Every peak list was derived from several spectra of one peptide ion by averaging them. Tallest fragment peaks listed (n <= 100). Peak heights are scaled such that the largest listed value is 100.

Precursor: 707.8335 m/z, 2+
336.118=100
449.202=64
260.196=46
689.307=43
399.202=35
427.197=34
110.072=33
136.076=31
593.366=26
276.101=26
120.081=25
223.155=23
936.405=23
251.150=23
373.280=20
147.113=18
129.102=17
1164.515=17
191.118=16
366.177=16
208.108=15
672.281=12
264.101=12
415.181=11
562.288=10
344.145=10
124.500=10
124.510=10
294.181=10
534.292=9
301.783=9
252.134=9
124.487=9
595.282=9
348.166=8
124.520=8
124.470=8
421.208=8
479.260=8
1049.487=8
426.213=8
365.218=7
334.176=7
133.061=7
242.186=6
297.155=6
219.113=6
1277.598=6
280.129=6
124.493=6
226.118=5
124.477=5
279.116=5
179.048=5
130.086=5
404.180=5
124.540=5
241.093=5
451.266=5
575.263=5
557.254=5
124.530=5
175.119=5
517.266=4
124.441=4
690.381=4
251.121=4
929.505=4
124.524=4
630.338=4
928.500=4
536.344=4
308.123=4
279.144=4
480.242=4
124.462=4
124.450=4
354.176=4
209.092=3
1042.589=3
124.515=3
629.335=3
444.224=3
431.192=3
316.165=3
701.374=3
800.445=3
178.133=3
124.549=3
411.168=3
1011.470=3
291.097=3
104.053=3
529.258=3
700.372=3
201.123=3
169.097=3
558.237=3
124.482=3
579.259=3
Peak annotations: imm. H (110.07), imm. Y (136.08), y(1) (175.12), a(2) (223.16), b(2) (251.15), b(3)-H2O (348.17), b(3) (366.18), a(4) (451.27), b(4) (479.26), y(4) (595.28), y(7) (936.41), y(8) (1049.49), y(9) (1164.52), y(10) (1277.60)
ID: HLDIPEDYQER
Estimated confidence: confident, 99%
PTMs: none | Calculated mass: 1413.6525 Da | From protein: Methionine import ATP-binding protein MetN (metN, P30750) | Location: 246-256 | Species: Escherichia coli | Order not shown by the fragments: P5-D7, Y8-E10

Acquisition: This sample is of Escherichia coli origin. Ion dissociation was performed by HCD.